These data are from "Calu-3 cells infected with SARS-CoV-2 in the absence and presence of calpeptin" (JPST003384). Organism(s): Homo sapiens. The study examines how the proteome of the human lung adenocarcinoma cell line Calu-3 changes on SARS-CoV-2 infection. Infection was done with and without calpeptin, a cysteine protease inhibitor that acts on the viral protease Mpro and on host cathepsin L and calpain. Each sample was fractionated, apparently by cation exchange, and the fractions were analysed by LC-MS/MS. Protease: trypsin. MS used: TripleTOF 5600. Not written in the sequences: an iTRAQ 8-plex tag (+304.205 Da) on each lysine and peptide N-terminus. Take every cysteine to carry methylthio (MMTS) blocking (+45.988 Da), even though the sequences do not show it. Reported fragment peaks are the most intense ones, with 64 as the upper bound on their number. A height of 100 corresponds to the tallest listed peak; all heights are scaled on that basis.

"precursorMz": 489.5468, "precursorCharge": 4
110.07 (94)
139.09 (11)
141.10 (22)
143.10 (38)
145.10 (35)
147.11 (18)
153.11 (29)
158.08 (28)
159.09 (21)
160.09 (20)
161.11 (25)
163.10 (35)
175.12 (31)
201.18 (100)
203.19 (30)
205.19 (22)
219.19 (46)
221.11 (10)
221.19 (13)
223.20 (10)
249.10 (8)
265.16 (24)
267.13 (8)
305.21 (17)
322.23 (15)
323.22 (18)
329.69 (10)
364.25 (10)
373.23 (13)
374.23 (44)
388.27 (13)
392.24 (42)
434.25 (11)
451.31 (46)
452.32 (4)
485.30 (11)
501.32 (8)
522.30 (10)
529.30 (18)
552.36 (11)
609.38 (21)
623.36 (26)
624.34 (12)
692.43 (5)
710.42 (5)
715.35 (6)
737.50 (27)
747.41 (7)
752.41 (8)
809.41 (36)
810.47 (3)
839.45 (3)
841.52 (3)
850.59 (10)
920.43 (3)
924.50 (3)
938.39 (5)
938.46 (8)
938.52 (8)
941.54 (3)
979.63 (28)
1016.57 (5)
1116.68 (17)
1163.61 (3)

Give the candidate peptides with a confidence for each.
KIEHETGTK
Confidence: very strong
Also possible: none in contention

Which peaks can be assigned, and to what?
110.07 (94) imm(H)
139.09 (11) unassigned
141.10 (22) unassigned
143.10 (38) unassigned
145.10 (35) unassigned
147.11 (18) unassigned
153.11 (29) unassigned
158.08 (28) unassigned
159.09 (21) unassigned
160.09 (20) unassigned
161.11 (25) unassigned
163.10 (35) unassigned
175.12 (31) unassigned
201.18 (100) unassigned
203.19 (30) unassigned
205.19 (22) unassigned
219.19 (46) unassigned
221.11 (10) unassigned
221.19 (13) unassigned
223.20 (10) unassigned
249.10 (8) unassigned
265.16 (24) unassigned
267.13 (8) unassigned
305.21 (17) tag ion
322.23 (15) unassigned
323.22 (18) unassigned
329.69 (10) unassigned
364.25 (10) unassigned
373.23 (13) unassigned
374.23 (44) unassigned
388.27 (13) unassigned
392.24 (42) unassigned
434.25 (11) unassigned
451.31 (46) y1
452.32 (4) unassigned
485.30 (11) unassigned
501.32 (8) unassigned
522.30 (10) unassigned
529.30 (18) unassigned
552.36 (11) y2
609.38 (21) y3
623.36 (26) b5^2
624.34 (12) unassigned
692.43 (5) unassigned
710.42 (5) y4
715.35 (6) unassigned
737.50 (27) b1
747.41 (7) unassigned
752.41 (8) unassigned
809.41 (36) unassigned
810.47 (3) unassigned
839.45 (3) unassigned
841.52 (3) unassigned
850.59 (10) b2
920.43 (3) unassigned
924.50 (3) unassigned
938.39 (5) unassigned
938.46 (8) unassigned
938.52 (8) unassigned
941.54 (3) unassigned
979.63 (28) b3
1016.57 (5) unassigned
1116.68 (17) b4
1163.61 (3) unassigned

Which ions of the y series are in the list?
y1, y2, y3 and y4.